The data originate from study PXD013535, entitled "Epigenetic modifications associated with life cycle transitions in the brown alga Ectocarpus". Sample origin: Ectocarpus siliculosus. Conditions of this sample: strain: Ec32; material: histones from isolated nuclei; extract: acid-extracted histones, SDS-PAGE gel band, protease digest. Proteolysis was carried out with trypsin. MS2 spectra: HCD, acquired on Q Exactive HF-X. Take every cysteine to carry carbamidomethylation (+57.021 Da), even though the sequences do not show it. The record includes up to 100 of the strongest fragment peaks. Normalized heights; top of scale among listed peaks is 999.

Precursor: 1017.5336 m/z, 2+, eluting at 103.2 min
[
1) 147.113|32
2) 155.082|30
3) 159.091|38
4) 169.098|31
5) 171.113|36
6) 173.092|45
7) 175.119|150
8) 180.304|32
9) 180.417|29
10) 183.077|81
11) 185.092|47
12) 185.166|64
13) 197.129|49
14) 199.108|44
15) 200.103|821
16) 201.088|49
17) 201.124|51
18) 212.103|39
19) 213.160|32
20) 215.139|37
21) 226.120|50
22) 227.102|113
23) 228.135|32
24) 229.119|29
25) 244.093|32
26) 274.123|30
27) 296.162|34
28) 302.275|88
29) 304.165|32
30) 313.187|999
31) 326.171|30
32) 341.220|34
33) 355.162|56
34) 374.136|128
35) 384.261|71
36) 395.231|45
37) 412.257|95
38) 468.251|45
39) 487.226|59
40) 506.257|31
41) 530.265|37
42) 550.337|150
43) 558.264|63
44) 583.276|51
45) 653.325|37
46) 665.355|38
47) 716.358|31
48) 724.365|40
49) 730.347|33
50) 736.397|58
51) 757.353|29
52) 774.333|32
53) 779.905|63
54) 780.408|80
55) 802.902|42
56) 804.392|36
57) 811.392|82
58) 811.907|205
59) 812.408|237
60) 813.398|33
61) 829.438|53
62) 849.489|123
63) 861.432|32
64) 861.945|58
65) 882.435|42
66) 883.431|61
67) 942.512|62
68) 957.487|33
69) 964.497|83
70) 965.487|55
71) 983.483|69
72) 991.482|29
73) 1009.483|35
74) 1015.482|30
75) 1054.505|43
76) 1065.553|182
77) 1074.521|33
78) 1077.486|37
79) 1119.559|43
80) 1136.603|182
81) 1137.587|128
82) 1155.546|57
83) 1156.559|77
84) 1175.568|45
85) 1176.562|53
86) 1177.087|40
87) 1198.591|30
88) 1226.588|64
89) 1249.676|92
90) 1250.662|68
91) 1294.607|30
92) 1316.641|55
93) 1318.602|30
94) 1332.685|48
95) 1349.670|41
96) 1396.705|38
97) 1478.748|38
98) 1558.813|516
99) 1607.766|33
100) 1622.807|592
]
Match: AQLVPEM(+15.99)LATDLADYLVR
Match probability: 99%
PTMs: oxidation on M7 | Formula: C90H148N22O29S | Monoisotopic mass: 2033.0503 Da | Mass error: +1.1 ppm | Bonds covered: 13 of 17 | Observed mass: 2033.053 Da | Order taken from the database: A1-Q2, P5-E6, Y15-V17
Ion assignments: y1 = 175.119, y4 = 550.337, y5 = 665.355, y6 = 736.397, y7 = 849.489, y8 = 964.497, y9 = 1065.553, y10 = 1136.603, y11 = 1249.676, y12 = 1396.705, y14 = 1622.807, y14++ = 811.907, y15++ = 861.432, b2 = 200.103, b3 = 313.187, b4 = 412.257, y10-NH3 = 1119.559, y14-CH4SO = 1558.813, y14-CH4SO++ = 779.905, y14-H2O++ = 802.902, y15-CH4SO++ = 829.438, b2-NH3 = 183.077, b3-NH3 = 296.162, b4-NH3 = 395.231, a4 = 384.261, internal-AT-H2O = 155.082, internal-AT = 173.092, internal-LV-CO = 185.166, internal-VP = 197.129, internal-PE-CO = 199.108, internal-DL-CO = 201.124, internal-LV = 213.160, internal-PE = 227.102, internal-DL = 229.119, internal-VPE = 326.171, internal-QLV = 341.220, internal-PEM(+15.99) = 374.136, y14-CH4SO++ iso1 = 780.408, y14++ iso1 = 812.408